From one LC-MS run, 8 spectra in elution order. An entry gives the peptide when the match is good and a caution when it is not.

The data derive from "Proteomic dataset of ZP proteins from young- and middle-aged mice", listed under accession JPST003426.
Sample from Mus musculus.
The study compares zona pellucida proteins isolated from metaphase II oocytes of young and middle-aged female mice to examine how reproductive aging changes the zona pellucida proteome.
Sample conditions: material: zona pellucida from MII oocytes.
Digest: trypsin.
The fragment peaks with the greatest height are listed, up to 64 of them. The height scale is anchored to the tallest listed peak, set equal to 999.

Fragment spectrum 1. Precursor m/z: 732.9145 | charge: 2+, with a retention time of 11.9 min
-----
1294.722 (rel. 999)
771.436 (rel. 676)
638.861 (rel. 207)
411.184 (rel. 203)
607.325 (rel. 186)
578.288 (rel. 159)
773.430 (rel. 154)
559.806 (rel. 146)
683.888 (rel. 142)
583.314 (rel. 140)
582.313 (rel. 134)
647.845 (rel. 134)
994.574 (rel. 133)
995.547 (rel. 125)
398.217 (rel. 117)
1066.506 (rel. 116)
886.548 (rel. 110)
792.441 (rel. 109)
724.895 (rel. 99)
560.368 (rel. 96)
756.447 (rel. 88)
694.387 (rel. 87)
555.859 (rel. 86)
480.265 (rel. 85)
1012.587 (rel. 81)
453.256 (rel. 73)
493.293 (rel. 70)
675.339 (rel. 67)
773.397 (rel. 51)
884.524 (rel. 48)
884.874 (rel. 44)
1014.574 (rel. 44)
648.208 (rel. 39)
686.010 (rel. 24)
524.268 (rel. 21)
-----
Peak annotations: 771.436 [y6]; 884.524 [y7 +I]; 1012.587 [y8 +Q]; 1294.722 [y11 +PAN]; 453.256 [b5]; 694.387 [b7 +QI]; 994.574 [y8-H2O]; 995.547 [y8-NH3]; 638.861 [y11-H2O 2+]; 773.430 [b8-H2O]
Candidate sequences: {"VAPANQIPDK[Carbamidomethyl]LNK": "20%", "VAPANQIPD[Carbamidomethyl]KLNK": "15%"}
The doubt is over which residue is modified.

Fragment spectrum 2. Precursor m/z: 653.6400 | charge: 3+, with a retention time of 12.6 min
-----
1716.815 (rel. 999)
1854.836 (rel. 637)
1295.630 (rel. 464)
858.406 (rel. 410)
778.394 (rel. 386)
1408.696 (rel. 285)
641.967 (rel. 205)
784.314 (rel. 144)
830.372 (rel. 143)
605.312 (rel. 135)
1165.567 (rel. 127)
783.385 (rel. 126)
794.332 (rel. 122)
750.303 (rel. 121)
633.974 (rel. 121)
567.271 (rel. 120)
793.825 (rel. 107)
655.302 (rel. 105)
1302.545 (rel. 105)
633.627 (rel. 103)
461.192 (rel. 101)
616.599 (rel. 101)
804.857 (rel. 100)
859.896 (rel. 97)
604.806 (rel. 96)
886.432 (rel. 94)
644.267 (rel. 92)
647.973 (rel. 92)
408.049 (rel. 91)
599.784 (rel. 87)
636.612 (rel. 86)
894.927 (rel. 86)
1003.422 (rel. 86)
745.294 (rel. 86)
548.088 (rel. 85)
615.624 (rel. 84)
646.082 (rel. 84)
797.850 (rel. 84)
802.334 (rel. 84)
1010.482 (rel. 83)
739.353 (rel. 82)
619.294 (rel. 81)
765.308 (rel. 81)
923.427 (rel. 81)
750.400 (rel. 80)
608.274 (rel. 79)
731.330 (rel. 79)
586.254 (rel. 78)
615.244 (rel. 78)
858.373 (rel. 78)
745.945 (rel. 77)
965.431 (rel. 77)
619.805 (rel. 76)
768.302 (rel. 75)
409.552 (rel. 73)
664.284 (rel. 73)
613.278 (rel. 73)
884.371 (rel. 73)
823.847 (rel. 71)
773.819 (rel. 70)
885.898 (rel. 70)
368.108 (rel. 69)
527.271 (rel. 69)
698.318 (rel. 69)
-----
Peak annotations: 886.432 [y8]; 604.806 [y10 2+ +H[Carbamidomethyl]K]; 1295.630 [y11 +S]; 1408.696 [y12 +L]; 778.394 [y13 2+ +F]; 858.406 [y14 2+ +C[Carbamidomethyl]]; 615.624 [y15 3+ +E]; 664.284 [b5]; 858.373 [b14 2+]; 586.254 [b9-NH3 2+]; 605.312 [y10 2+ iso1]
Candidate sequences: {"NEC[Carbamidomethyl]FLSH[Carbamidomethyl]KDDSPDLPK": "20%", "NEC[Carbamidomethyl]FLSHK[Carbamidomethyl]DDSPDLPK": "15%"}
The doubt is over which residue is modified.

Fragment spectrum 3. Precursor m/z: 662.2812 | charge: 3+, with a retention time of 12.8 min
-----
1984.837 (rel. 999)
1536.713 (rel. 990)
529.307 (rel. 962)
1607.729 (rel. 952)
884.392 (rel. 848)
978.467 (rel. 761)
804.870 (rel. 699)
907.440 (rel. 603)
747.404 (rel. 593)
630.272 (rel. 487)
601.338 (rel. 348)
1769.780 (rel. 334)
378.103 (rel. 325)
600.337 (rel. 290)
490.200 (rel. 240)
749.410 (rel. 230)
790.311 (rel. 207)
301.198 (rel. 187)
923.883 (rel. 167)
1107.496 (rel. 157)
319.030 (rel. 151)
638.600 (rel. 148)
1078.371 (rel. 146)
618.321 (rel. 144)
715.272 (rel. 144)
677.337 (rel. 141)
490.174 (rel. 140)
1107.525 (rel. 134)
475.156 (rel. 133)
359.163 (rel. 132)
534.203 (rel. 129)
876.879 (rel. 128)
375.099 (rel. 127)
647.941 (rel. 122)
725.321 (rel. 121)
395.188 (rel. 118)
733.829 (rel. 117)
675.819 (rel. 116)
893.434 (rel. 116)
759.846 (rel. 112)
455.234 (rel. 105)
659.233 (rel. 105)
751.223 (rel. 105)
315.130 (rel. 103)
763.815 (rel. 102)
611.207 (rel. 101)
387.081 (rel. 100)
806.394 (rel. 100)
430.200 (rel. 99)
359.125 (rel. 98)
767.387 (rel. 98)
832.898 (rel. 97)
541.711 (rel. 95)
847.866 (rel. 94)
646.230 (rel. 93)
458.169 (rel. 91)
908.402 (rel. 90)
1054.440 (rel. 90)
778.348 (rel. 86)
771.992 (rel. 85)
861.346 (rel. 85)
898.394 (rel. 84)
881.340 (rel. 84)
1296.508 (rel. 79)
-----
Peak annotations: 529.307 [y5]; 600.337 [y6 +A]; 747.404 [y7 +F]; 907.440 [y8 +C[Carbamidomethyl]]; 978.467 [y9 +A]; 1107.525 [y10 +E]; 675.819 [y12 2+ +DK]; 1536.713 [y14 +AD]; 1607.729 [y15 +A]; 884.392 [y16 2+ +C[Carbamidomethyl]]; 759.846 [y14-H2O 2+]; 611.207 [b10-NH3 2+]; 1984.837 [prec]
Candidate sequences: {"[Carbamidomethyl]-C[Carbamidomethyl]C[Carbamidomethyl]AADDKEAC[Carbamidomethyl]FAVEGPK": "45%", "C[Carbamidomethyl]C[Carbamidomethyl]AAD[Carbamidomethyl]DKEAC[Carbamidomethyl]FAVEGPK": "20%"}
The doubt is over which residue is modified.

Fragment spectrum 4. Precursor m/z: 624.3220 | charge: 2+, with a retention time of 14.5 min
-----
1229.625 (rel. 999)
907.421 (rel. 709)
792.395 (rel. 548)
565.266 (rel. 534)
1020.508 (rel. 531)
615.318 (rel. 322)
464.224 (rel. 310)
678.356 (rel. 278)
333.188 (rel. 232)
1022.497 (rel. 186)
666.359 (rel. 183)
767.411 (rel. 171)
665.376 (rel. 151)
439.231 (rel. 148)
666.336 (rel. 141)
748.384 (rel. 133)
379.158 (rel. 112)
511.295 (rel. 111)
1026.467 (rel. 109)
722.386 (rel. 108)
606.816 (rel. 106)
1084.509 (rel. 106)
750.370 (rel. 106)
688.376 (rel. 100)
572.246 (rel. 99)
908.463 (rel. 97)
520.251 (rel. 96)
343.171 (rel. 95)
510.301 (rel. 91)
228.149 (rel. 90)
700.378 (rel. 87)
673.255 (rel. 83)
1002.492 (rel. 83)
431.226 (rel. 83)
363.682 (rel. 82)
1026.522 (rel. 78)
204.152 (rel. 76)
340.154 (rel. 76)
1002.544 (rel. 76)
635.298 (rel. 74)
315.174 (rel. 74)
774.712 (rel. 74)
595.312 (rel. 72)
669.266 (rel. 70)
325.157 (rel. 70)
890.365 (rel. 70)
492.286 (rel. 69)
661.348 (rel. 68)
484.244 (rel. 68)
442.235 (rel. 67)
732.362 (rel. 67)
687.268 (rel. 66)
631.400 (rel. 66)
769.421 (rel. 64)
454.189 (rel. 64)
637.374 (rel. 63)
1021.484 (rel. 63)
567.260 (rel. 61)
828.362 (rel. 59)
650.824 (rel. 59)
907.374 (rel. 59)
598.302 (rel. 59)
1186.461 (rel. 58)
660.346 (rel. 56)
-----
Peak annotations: 464.224 [y3 +ME[Carbamidomethyl]K]; 565.266 [y4 +T]; 678.356 [y5 +L]; 792.395 [y6 +N]; 907.421 [y7 +D]; 1020.508 [y8 +L]; 660.346 [y5-H2O]; 1002.492 [y8-H2O]; 1084.509 [b9-NH3]; 615.318 [prec-H2O 2+]; 442.235 [internal VLDN]
Candidate sequences: {"QVLDNLTME[Carbamidomethyl]K": "40%", "QVLDNLTM[Carbamidomethyl]EK": "30%"}
The doubt is over which residue is modified.

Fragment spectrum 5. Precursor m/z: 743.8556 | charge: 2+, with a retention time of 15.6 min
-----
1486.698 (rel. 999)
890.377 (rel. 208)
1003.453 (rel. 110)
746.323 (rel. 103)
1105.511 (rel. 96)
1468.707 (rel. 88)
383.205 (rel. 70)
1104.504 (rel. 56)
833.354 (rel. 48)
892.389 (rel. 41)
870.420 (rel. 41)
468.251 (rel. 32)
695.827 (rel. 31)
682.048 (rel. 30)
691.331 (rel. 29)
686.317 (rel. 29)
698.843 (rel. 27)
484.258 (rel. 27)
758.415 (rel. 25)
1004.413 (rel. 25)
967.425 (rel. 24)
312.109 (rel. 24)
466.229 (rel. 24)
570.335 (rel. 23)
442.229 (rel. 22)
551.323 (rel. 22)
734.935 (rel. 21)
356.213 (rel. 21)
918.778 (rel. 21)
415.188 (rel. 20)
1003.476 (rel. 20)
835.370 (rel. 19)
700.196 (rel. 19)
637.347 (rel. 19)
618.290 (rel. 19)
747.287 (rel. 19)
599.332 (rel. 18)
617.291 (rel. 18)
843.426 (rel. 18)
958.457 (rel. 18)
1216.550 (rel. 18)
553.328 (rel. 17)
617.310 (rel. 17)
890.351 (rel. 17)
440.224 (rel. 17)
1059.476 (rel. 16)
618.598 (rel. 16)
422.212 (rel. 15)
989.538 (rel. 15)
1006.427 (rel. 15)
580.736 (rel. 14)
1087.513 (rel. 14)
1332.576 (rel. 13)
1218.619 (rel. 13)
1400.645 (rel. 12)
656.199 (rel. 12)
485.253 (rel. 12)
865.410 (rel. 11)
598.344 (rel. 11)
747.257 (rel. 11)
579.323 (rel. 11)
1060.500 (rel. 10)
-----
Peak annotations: 746.323 [y6]; 833.354 [y7 +S]; 890.377 [y8 +G]; 1003.453 [y9 +L]; 1104.504 [y10 +T]; 870.420 [b9]; 383.205 [y3-NH3]; 686.317 [y13-H2O 2+]; 466.229 [b5-H2O]; 1486.698 [prec]
Candidate sequences: {"PGDLTLGSEGC[Carbamidomethyl]QPR": "90%"}
Modified residues: carbamidomethylation on C11

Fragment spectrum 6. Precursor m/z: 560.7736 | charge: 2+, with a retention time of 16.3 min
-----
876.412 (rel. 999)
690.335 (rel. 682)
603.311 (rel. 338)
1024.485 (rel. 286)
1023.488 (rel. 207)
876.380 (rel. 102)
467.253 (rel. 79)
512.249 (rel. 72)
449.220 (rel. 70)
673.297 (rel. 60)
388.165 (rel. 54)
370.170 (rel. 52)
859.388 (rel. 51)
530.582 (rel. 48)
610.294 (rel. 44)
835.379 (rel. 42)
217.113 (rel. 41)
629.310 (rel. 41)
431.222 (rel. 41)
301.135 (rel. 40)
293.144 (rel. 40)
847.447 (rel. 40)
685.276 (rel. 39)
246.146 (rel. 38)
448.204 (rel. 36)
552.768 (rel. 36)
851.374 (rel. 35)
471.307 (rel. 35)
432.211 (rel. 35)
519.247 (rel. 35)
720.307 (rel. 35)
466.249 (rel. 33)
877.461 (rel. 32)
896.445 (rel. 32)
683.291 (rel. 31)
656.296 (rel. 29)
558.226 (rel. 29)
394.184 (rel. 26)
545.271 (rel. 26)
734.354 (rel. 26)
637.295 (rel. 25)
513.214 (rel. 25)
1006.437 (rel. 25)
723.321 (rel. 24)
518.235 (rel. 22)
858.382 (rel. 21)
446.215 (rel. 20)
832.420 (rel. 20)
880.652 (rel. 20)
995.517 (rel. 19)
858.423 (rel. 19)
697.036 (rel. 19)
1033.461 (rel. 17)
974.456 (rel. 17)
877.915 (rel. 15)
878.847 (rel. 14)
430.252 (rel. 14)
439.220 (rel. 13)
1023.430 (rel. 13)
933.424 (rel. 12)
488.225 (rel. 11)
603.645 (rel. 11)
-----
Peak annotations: 466.249 [y3 +YQR]; 603.311 [y4 +H]; 690.335 [y5 +S]; 876.412 [y6 +W]; 1023.488 [y7 +F]; 512.249 [y7 2+]; 518.235 [b4]; 449.220 [y3-NH3]; 673.297 [y5-NH3]; 858.423 [y6-H2O]; 859.388 [y6-NH3]; 1006.437 [y7-NH3]; 637.295 [b5-H2O]; 388.165 [internal SHY]
Candidate sequences: {"PFWSHYQR": "99%"}
Modified residues: none

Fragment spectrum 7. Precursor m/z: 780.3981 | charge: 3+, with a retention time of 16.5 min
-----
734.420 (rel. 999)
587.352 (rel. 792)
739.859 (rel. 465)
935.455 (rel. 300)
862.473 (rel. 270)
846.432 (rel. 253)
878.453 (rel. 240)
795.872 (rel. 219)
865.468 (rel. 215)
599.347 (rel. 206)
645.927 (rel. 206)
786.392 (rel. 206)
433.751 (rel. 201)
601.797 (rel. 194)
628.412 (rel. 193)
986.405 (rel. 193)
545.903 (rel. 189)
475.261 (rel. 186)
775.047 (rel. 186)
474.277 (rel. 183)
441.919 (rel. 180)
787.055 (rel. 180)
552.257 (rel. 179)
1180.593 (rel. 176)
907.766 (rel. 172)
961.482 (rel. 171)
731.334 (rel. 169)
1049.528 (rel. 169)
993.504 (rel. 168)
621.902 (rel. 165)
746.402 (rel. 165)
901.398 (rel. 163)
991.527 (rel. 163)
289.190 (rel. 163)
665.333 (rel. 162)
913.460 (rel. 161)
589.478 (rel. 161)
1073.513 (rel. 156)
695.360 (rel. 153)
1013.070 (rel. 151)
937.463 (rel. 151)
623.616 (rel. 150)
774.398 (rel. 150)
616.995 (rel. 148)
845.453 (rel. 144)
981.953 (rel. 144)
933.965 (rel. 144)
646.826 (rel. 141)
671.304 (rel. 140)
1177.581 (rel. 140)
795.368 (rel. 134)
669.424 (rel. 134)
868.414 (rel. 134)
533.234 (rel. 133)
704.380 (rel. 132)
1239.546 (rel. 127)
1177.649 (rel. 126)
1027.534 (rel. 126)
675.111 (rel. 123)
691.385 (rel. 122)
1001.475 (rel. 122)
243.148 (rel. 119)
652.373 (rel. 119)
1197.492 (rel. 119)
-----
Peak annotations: no ion series assigned
Candidate sequences: no reliable match

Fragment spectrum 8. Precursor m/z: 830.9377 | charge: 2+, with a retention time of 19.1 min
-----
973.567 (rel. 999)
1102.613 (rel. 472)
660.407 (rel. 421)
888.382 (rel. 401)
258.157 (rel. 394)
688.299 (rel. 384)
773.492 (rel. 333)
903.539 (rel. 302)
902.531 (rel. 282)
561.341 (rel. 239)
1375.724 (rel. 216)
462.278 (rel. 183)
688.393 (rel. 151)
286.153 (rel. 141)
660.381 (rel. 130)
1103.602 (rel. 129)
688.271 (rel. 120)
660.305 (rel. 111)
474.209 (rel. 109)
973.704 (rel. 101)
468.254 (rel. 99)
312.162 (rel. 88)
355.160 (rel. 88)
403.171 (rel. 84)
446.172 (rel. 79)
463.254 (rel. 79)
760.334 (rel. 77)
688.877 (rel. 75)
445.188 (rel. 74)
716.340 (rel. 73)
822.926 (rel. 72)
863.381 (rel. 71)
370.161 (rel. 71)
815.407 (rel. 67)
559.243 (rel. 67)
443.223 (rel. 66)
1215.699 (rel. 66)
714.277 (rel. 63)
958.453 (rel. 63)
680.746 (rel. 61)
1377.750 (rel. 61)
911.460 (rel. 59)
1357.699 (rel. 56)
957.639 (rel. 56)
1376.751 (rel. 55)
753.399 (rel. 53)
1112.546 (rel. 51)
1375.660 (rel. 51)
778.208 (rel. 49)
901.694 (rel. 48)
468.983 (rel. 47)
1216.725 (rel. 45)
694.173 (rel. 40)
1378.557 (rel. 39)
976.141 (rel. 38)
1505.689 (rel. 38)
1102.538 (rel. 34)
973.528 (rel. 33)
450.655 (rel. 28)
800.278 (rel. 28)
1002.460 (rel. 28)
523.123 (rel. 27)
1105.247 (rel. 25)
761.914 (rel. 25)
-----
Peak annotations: 561.341 [y5]; 660.407 [y6 +V]; 773.492 [y7 +L]; 902.531 [y8 +E]; 973.567 [y9 +A]; 1102.613 [y10 +E]; 1215.699 [y11 +L]; 1375.724 [y12 +C[Carbamidomethyl]]; 446.172 [b3 +[Carbamidomethyl]-VEC[Carbamidomethyl]]; 688.299 [b5 +LE]; 888.382 [b7 +AE]; 660.305 [a5]; 903.539 [y8 iso1]
Candidate sequences: {"[Carbamidomethyl]-VEC[Carbamidomethyl]LEAELVVTVSR": "60%", "VE[Carbamidomethyl]C[Carbamidomethyl]LEAELVVTVSR": "15%"}
The doubt is over which residue is modified.